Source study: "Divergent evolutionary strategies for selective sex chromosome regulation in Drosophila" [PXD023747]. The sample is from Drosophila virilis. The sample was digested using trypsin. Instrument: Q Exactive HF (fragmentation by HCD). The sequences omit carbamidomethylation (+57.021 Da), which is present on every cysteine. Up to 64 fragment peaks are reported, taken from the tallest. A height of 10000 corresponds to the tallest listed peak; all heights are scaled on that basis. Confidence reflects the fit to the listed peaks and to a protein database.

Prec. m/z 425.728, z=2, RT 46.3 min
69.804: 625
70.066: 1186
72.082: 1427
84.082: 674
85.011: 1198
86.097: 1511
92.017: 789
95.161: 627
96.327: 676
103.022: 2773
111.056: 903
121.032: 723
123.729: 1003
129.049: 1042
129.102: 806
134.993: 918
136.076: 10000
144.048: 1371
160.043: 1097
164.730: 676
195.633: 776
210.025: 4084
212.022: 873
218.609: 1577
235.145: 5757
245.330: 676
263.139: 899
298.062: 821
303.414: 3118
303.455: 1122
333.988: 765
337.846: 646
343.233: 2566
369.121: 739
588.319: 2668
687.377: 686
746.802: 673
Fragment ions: 343.23 = y3 +PVK; 588.32 = y5 +MN; 687.38 = y6 +V; 263.14 = b2 +YV; 129.10 = y1-H2O; 235.15 = a2; 70.07 = imm P; 72.08 = imm V; 84.08 = imm K-NH3; 136.08 = imm Y
Rank 1: YVMNPVK - 0.80